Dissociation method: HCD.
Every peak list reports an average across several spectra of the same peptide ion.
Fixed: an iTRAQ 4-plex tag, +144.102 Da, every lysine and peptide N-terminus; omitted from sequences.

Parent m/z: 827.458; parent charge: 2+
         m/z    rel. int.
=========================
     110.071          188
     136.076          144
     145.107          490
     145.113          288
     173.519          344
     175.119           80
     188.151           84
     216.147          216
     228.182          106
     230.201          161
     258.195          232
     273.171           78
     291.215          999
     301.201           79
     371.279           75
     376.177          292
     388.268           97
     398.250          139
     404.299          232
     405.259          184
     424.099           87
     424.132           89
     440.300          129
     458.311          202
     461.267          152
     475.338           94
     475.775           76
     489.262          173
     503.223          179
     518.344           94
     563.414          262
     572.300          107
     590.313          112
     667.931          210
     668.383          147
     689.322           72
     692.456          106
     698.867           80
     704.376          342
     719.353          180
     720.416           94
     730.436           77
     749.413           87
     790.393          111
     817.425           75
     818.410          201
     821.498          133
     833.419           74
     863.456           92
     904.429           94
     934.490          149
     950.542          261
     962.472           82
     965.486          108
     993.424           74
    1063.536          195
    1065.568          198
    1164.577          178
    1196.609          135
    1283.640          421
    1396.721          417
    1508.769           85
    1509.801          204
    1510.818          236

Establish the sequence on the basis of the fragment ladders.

Neutral precursor mass: 1652.901 Da, from m/z 827.458 at charge 2+.

y ladder from the C-terminus, baseline water + proton = 19.018:
y1 291.215: +272.197 = K(+144.10)
y2 563.414: +272.199 = K(+144.10)
y3 692.456: +129.042 = E
y4 821.498: +129.042 = E
y5 950.542: +129.044 = E
y6 1065.568: +115.026 = D
y7 1196.609: +131.041 = M
y8 1283.640: +87.031 = S
y9 1396.721: +113.081 = L/I
Final y -> MH+: 257.19 = L/I with the terminal +144.10

b ladder, read from the N-terminal end, beginning with a proton (1.007):
b1 258.195: +257.188 = L/I with the terminal +144.10
b2 371.279: +113.084 = L/I
b3 458.311: +87.032 = S
b5 704.376: +246.065 = possibly D + M
b6 833.419: +129.043 = E
b7 962.472: +129.053 = E
What is left from the last b ion to MH+ less water: 673.43 = a gap, left open

The peptide in the match is ILSMDEEEKK, at 1652.902 Da by calculation. These steps cannot tell L from I.

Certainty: very high, 99%
Labelled peaks:
ion	m/z
intact tag	145.107
a1	230.201
b1	258.195
y1	291.215
b2	371.279
b3-H2O	440.300
b3	458.311
y5++	475.775
y2	563.414
y3	692.456
y9++	698.867
b5	704.376
y4	821.498
b6	833.419
y5	950.542
b7	962.472
y6	1065.568
y7	1196.609
y8	1283.640
y9	1396.721